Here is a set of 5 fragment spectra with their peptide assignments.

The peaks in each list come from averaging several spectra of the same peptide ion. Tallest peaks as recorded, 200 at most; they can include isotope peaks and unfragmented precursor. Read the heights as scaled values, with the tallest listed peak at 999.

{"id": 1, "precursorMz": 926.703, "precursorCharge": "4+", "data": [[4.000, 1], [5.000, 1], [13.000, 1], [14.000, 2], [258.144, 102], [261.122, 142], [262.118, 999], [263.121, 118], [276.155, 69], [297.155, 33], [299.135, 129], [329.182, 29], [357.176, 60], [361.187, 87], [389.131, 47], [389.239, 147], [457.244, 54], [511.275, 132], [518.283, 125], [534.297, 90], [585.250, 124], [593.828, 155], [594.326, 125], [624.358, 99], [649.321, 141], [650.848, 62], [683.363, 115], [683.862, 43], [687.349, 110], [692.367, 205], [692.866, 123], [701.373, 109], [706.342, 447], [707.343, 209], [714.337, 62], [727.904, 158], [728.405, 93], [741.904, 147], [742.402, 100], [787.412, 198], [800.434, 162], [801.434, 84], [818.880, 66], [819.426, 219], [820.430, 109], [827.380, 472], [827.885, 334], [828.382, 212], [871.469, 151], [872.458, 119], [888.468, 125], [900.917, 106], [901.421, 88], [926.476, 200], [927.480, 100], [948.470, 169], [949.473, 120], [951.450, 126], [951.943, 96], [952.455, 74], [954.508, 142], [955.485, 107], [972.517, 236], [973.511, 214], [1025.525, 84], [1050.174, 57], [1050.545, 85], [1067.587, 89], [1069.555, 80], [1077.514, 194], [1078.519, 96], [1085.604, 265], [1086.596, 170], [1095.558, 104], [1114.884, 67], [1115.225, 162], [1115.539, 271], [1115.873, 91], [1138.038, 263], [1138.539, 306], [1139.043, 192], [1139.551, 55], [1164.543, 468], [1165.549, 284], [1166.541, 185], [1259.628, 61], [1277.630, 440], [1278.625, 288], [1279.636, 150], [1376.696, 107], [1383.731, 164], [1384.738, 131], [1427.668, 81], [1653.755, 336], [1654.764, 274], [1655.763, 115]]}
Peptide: FN(+0.98)VPVSDADIEKLPYITFPEGSEEHTYLHAQR
Posterior probability: 90%
Chemical formula: C168H247N41O54; Species: Escherichia coli
Fragment annotation: 511.275 (y4), 624.358 (y5), 787.412 (y6), 888.468 (y7), 1025.525 (y8), 1427.668 (y12), 714.337 (y12++), 1653.755 (y14), 827.380 (y14++), 900.917 (y15++), 951.450 (y16++), 1138.038 (y19++), 1114.884 (y29+++), 818.880 (y14-NH3++), 389.131 (SDAD internal), 585.250 (PVSDAD internal), 827.885 (y14++ 13C), 828.382 (y14++ 13C2), 901.421 (y15++ 13C), 951.943 (y16++ 13C), 952.455 (y16++ 13C2), 1115.225 (y29+++ 13C), 1138.539 (y19++ 13C), 1139.043 (y19++ 13C2), 1139.551 (y19++ 13C3), 1654.764 (y14 13C), 1655.763 (y14 13C2)

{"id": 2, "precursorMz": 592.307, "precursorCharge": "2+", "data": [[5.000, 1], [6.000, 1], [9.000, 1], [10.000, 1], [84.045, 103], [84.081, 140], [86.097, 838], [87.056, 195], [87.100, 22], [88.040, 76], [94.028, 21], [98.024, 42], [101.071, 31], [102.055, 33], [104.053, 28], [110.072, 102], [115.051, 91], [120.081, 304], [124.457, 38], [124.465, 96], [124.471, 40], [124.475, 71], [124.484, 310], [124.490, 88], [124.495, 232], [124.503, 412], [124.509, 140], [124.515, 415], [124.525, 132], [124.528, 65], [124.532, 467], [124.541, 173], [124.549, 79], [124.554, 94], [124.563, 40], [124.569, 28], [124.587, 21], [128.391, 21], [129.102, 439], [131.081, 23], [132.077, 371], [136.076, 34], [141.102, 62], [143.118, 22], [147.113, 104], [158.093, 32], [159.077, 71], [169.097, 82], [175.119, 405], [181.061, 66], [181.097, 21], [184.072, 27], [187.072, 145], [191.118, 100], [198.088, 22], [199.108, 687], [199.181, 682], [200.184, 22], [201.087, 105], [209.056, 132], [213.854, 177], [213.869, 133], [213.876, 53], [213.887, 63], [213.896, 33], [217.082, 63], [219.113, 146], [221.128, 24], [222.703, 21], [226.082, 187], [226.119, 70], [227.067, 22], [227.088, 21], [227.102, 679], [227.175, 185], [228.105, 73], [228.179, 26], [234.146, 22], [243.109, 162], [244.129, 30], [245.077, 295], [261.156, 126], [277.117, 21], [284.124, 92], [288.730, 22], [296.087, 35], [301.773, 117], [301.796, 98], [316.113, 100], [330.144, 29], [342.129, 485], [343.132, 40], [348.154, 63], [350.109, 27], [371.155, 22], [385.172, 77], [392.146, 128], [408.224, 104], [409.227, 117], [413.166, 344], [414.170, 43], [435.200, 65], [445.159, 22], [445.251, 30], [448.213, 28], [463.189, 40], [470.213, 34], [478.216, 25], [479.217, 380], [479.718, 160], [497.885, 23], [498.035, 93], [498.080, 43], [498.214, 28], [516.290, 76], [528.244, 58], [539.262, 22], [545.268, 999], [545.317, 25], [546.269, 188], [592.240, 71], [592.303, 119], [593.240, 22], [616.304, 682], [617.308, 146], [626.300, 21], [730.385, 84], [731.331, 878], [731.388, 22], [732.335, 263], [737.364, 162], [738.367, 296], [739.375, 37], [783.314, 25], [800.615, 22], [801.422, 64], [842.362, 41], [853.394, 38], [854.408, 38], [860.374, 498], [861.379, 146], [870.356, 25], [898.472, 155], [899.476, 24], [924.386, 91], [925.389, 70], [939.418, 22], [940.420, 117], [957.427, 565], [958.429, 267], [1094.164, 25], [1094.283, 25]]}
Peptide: GEVPADVAAQAR
Posterior probability: 90%
Chemical formula: C49H82N16O18; Species: Escherichia coli
Fragment annotation: 175.119 (y1), 445.251 (y4), 516.290 (y5), 730.385 (y7), 801.422 (y8), 898.472 (y9), 187.072 (b2), 158.093 (y1-NH3), 159.077 (a2), 592.303 (parent++), 84.045 (imm(E-H2O)), 88.040 (imm(D)), 101.071 (imm(Q)), 102.055 (imm(E)), 731.388 (y7 13C), 899.476 (y9 13C)
Probable co-eluting peptide: LLPEDAPSADR (2+), giving 227.175 (b2), 448.213 (y4), 545.268 (y5), 616.304 (y6), 731.331 (y7), 860.374 (y8), 957.427 (y9)

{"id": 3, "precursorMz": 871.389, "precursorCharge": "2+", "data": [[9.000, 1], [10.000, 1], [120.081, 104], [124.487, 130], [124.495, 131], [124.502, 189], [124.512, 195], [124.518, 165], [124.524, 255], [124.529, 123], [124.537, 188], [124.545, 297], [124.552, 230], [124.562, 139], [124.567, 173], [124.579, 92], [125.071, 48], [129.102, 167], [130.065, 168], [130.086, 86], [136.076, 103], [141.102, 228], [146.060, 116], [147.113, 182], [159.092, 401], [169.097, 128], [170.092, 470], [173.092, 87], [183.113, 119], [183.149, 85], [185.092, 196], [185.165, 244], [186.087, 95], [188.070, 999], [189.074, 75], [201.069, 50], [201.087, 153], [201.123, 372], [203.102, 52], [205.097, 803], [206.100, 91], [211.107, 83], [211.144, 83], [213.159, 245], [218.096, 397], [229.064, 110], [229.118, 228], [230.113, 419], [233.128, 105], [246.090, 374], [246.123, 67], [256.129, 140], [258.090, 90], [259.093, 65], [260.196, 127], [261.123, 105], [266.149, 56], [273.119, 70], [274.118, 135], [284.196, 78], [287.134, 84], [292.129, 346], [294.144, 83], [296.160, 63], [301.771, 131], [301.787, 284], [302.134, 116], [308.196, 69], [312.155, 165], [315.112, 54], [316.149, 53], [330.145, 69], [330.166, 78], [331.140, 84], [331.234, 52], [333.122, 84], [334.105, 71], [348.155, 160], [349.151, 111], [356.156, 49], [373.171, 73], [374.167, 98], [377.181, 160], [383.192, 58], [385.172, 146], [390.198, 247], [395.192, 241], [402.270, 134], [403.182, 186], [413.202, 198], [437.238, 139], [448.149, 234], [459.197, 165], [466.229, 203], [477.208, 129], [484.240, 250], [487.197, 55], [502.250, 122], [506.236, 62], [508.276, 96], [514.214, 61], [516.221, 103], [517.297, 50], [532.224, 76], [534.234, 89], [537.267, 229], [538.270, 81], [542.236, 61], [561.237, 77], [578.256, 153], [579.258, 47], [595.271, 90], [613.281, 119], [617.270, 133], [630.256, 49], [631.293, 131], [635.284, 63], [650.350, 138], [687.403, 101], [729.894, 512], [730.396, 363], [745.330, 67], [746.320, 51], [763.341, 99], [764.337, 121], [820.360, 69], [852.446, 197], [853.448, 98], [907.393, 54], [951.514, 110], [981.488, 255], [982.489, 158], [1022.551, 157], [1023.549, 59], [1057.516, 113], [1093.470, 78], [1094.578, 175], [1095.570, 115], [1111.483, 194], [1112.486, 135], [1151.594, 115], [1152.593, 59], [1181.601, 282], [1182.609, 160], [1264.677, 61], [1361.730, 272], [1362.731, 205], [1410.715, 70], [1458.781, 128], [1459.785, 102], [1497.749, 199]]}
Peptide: EVTTAEPYSWTQGSW
Posterior probability: 99%
Chemical formula: C79H108N18O27
Fragment annotation: 205.097 (y1), 292.129 (y2), 349.151 (y3), 477.208 (y4), 578.256 (y5), 764.337 (y6), 1111.483 (y9), 229.118 (b2), 330.166 (b3), 502.250 (b5), 631.293 (b6), 274.118 (y2-H2O), 331.140 (y3-H2O), 459.197 (y4-H2O), 746.320 (y6-H2O), 1093.470 (y9-H2O), 211.107 (b2-H2O), 312.155 (b3-H2O), 413.202 (b4-H2O), 484.240 (b5-H2O), 613.281 (b6-H2O), 201.123 (a2), 273.119 (QGS internal), 287.134 (TQG internal), 302.134 (TAE internal), 330.145 (PYS-H2O internal), 348.155 (PYS internal), 374.167 (TQGS internal), 403.182 (TTAE internal), 534.234 (PYSW internal), 635.284 (PYSWT internal), 763.341 (PYSWTQ internal), 136.076 (imm(Y)), 159.092 (imm(W)), 206.100 (y1 13C), 579.258 (y5 13C), 1112.486 (y9 13C)

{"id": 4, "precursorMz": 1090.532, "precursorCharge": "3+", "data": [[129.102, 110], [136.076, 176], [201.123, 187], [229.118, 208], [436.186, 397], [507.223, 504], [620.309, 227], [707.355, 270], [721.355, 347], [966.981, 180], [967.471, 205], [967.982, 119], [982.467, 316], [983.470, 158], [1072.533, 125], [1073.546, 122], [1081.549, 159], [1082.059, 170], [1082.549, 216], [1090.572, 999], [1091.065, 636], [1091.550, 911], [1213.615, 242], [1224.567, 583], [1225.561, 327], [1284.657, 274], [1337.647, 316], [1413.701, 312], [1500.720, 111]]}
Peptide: EVLAIEREC(+57.02)LAELDQYINQNFTLAC(+57.02)EK
Posterior probability: 90%
Chemical formula: C141H225N37O48S2; Species: Escherichia coli
Fragment annotation: 436.186 (y3), 507.223 (y4), 620.309 (y5), 721.355 (y6), 982.467 (y8), 1224.567 (y10), 1337.647 (y11), 1500.720 (y12), 229.118 (b2), 1213.615 (b10), 1284.657 (b11), 1413.701 (b12), 707.355 (b12++), 966.981 (b16++), 129.102 (y1-H2O), 201.123 (a2), 136.076 (imm(Y)), 967.471 (b16++ 13C), 967.982 (b16++ 13C2), 983.470 (y8 13C), 1225.561 (y10 13C)

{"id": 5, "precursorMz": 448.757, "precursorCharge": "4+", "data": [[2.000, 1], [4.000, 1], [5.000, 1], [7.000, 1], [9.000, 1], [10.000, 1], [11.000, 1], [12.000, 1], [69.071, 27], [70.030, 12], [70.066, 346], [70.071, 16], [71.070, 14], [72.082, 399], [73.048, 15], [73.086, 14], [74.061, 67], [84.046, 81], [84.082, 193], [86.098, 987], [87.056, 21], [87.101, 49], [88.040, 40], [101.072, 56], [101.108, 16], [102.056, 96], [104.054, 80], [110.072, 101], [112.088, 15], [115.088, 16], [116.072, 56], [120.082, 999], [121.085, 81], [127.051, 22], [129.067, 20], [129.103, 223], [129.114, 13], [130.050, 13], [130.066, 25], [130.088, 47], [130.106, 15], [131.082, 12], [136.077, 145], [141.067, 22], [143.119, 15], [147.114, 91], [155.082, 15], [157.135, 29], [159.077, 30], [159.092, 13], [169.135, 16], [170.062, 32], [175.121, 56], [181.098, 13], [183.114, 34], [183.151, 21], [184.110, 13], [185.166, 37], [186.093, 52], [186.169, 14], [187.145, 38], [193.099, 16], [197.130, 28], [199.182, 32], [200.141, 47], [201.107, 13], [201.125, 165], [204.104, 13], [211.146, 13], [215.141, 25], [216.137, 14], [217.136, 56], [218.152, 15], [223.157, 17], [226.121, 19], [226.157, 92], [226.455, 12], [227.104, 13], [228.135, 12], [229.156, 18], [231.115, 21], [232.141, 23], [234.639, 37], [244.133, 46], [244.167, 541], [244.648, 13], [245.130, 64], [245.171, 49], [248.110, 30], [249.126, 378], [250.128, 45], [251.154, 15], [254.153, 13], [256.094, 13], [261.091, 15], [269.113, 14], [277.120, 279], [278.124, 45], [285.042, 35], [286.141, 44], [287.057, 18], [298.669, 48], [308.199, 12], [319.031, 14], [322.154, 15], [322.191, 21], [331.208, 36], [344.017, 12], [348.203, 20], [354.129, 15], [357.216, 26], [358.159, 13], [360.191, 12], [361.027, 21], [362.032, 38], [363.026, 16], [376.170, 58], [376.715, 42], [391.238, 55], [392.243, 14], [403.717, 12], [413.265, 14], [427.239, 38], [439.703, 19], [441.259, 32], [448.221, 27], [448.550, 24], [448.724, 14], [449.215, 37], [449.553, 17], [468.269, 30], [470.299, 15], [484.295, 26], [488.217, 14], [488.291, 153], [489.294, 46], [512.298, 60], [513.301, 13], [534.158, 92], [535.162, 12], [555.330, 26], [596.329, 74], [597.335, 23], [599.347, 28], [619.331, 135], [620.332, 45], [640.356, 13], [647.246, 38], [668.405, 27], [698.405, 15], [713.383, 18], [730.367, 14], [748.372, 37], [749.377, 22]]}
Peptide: GDLLAKDIITGVGAHVGR
Posterior probability: 99%
Chemical formula: C78H134N24O24; Species: Escherichia coli
Fragment annotation: 175.121 (y1), 232.141 (y2), 331.208 (y3), 468.269 (y4), 234.639 (y4++), 596.329 (y6), 298.669 (y6++), 348.203 (y7++), 376.715 (y8++), 427.239 (y9++), 286.141 (b3), 713.383 (b7), 226.121 (y4-NH3++), 512.298 (b10-NH3++), 228.135 (VGA internal), 357.216 (KDI internal), 470.299 (KDII internal), 72.082 (imm(V)), 74.061 (imm(T)), 84.082 (imm(K-NH3)), 86.098 (imm(L/I)), 88.040 (imm(D)), 101.108 (imm(K)), 110.072 (imm(H)), 112.088 (imm(R-NH3)), 129.114 (imm(R)), 73.086 (imm(V) 13C), 87.101 (imm(L/I) 13C), 597.335 (y6 13C)

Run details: In terms of species, the sample is from Escherichia coli. Frag. method: HCD.